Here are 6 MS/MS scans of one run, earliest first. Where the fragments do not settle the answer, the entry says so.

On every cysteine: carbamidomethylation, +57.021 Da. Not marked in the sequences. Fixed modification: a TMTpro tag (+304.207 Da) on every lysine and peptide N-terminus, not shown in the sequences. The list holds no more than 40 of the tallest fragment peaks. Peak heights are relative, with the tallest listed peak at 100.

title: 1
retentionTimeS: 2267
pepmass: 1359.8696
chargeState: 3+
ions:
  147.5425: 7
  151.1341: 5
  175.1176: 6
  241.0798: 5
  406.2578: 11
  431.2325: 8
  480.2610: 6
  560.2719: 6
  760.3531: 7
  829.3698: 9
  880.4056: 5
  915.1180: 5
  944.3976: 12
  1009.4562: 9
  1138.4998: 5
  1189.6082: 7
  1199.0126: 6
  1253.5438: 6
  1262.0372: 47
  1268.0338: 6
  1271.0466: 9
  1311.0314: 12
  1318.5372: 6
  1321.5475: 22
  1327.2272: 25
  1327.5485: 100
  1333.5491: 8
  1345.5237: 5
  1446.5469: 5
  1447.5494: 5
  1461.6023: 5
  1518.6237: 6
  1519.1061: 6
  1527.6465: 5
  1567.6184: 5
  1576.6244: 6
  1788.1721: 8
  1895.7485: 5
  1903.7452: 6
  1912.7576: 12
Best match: TPQRGDEEGLGGEEEEEEEEEEEDDS(ph)AEEGGAAR
Reliability: strong, 90%
Not ruled out: none found
Chemical formula: C151[13C]7H243N42[15N]2O80P
Monoisotopic mass: 4076.6212 Da
Precursor error: -8.4 ppm
Explained intensity: 23%
Protein's organism: Homo sapiens
Residues the ladder does not order: P2-D6, E7-E16, E19-D24, D25-S26, A27-E28, G30-A33
Ions assigned: {"y1": 175.12, "b1": 406.26, "y5": 431.23, "b6^2": 480.26, "y6": 560.27, "y8": 760.35, "y9-98": 829.37, "y10-98": 944.40, "b16^2": 1009.46, "b18^2": 1138.50, "y14-98": 1446.55, "y14-98 M+1": 1447.55, "b24^2": 1518.62, "b25-17^2": 1567.62}

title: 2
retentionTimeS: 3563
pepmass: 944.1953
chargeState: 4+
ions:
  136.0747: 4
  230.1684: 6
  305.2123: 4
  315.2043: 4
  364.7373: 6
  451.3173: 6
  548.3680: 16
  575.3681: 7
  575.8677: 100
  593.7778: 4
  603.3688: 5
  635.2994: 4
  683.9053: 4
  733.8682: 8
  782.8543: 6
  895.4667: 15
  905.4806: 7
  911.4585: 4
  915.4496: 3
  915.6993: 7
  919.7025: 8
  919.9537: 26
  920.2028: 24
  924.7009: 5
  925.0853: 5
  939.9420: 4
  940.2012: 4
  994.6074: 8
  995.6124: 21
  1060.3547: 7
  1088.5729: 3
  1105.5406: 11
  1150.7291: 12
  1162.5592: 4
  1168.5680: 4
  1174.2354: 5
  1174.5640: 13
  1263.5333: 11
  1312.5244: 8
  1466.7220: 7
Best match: RVS(ph)VCAETYNPDEEEEDTDPRVIHPK
Reliability: strong, 90%
Not ruled out: none found
Chemical formula: C145[13C]14H252N39[15N]4O58PS
Monoisotopic mass: 3772.7901 Da
Precursor error: -10.1 ppm
Explained intensity: 72%
Residues the ladder does not order: R1-E7, T8-Y9, P11-D17, T18-D19, P20-H24
Ions assigned: {"imm Y": 136.07, "tag ion": 305.21, "b3-98^2": 315.20, "b4-98^2": 364.74, "y1": 451.32, "y2": 548.37, "y7^2": 575.87, "b7^2": 593.78, "int PRVIH": 603.37, "b8-18^2": 635.30, "y9^2": 683.91, "b10-98^2": 733.87, "b10^2": 782.85, "precursor-98^4": 919.70, "precursor-98^4 M+1": 919.95, "precursor-98^4 M+2": 920.20, "precursor-17^4": 939.94, "precursor-17^4 M+1": 940.20, "b7-98": 1088.57, "y16^2": 1105.54, "y7": 1150.73, "y17^2": 1162.56, "b19-98^2": 1263.53, "b19^2": 1312.52, "b10-98": 1466.72}

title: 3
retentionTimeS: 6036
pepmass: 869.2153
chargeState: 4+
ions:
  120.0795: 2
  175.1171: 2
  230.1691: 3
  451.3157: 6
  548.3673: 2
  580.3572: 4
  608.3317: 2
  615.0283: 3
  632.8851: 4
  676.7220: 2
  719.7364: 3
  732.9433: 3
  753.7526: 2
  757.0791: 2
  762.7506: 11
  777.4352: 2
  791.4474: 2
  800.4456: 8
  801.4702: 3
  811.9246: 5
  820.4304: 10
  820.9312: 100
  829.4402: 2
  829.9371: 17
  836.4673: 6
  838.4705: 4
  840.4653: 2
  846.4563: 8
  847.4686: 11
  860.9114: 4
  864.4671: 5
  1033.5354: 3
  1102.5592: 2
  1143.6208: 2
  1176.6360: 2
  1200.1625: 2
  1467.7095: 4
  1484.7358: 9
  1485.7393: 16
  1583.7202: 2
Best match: LKEGLDISHLQGQEELLSS(ph)QEK
Reliability: moderate, 75%
Not ruled out: LKEGLDISHLQGQEELLS(ph)SQEK [very weak, 20%]
The fragments leave the site open.
Protein's organism: Homo sapiens
Ions assigned (first sequence): {"y1": 451.32, "y2": 580.36, "b11^3": 615.03, "b6^2": 632.89, "b13^3": 676.72, "b14^3": 719.74, "b8^2": 732.94, "b15^3": 762.75, "y4-98": 777.44, "b16^3": 800.45, "b9^2": 801.47, "y5-98": 864.47, "b15^2": 1143.62, "b16^2": 1200.16}

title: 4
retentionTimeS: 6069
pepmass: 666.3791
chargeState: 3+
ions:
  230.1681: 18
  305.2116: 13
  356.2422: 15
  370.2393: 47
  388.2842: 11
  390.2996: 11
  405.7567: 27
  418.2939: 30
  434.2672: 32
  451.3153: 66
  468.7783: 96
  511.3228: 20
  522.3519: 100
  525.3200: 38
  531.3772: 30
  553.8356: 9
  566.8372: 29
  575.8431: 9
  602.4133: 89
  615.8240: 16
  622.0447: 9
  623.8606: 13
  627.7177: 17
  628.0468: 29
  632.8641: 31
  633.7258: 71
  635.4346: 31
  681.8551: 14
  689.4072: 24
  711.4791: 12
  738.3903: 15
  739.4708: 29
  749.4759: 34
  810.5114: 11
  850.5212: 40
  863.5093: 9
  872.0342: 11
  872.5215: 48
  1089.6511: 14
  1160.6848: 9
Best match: LIAHAGS(ph)LTNLAK
Reliability: very strong, 99%
Not ruled out: none found
Chemical formula: C74[13C]14H152N19[15N]4O26P
Monoisotopic mass: 1996.1368 Da
Precursor error: -10.6 ppm
Explained intensity: 80%
Residues the ladder does not order: S7-L8
Ions assigned: {"tag ion": 305.21, "b4^2": 370.24, "a1": 390.30, "b5^2": 405.76, "b1": 418.29, "b6^2": 434.27, "y1": 451.32, "b7-98^2": 468.78, "y2": 522.35, "b8-98^2": 525.32, "b2": 531.38, "b9-98^2": 575.84, "b3": 602.41, "b9-18^2": 615.82, "b10-98^2": 632.86, "precursor-98^3": 633.73, "y3": 635.43, "b10^2": 681.86, "b11-98^2": 689.41, "a4": 711.48, "b11^2": 738.39, "b4": 739.47, "y4": 749.48, "b5": 810.51, "y5": 850.52, "y8-98": 1089.65, "y9-98": 1160.68}

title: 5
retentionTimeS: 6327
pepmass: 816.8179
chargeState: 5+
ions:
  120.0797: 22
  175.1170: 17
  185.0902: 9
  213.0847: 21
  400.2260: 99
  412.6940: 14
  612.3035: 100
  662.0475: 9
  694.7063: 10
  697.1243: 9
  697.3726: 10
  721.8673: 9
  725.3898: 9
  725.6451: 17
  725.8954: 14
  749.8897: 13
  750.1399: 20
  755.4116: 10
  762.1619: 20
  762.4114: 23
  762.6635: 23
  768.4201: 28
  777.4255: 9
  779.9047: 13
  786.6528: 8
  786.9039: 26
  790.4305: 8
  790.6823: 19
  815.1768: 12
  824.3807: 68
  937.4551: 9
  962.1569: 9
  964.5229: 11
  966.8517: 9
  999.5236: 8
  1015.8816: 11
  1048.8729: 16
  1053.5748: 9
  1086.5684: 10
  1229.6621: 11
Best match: LAAAEETAVS(ph)PRKS(ph)PRPAGPQLFLPDPDPQR
Reliability: weak, 40%
Not ruled out: LAAAEET(ph)AVSPRKS(ph)PRPAGPQLFLPDPDPQR [very weak, 15%]
The fragments leave the site open.
Ions assigned (first sequence): {"imm F": 120.08, "y1": 175.12, "int PD-28": 185.09, "int PD": 213.08, "y3": 400.23, "y7^2": 412.69, "y5": 612.30, "y7": 824.38, "y8": 937.46, "b22^3": 999.52, "b10-98": 1229.66}

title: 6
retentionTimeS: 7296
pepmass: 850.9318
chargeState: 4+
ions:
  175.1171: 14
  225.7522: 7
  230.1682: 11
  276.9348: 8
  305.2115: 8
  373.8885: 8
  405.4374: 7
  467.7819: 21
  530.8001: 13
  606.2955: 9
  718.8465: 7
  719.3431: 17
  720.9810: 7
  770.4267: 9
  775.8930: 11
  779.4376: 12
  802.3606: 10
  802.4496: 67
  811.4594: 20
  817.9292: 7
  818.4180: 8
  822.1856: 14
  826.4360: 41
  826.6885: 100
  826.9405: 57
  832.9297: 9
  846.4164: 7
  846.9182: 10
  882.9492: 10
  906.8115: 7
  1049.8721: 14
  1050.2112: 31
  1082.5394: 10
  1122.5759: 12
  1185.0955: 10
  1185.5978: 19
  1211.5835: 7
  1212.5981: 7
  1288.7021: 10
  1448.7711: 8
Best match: ERDSASFNPELLTHILDGS(ph)PEKTR
Reliability: strong, 90%
Not ruled out: none found
Chemical formula: C132[13C]14H237N36[15N]4O50P
Monoisotopic mass: 3399.7321 Da
Precursor error: -10.0 ppm
Explained intensity: 52%
Protein's organism: Homo sapiens
Residues the ladder does not order: E1-N8, P9-E10, L11-T13, H14-S19, P20-T23
Ions assigned: {"y1": 175.12, "tag ion": 305.21, "y5^2": 467.78, "y7-98^2": 530.80, "b8^2": 606.30, "b10^2": 719.34, "precursor-98^4": 826.44, "precursor-98^4 M+1": 826.69, "precursor-98^4 M+2": 826.94, "b5-17": 846.42, "b13^2": 882.95, "b19-98^2": 1185.10, "b19-98^2 M+1": 1185.60, "b8": 1211.58, "y9-98": 1288.70}

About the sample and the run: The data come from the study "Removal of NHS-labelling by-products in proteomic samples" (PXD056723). Organisms in this study: Homo sapiens and Bos taurus. Tryptic digests labelled with TMTpro, quenched/treated with Tris, hydroxylamine or methylamine (or methanol, ammonium hydroxide for protein mix, 3 h); channels pooled and phosphopeptides enriched with magnetic Zr IMAC beads; LC-MS/MS on Orbitrap Ascend. The sample: strain: Expi293; material: cell line tryptic peptides; treatment: pooled quench conditions; extract: phosphopeptide enriched (Zr IMAC); pooled channels: Tris, hydroxylamine, methylamine quench. For digestion, trypsin was used. Mass spectrometer Orbitrap Ascend, fragmentation HCD.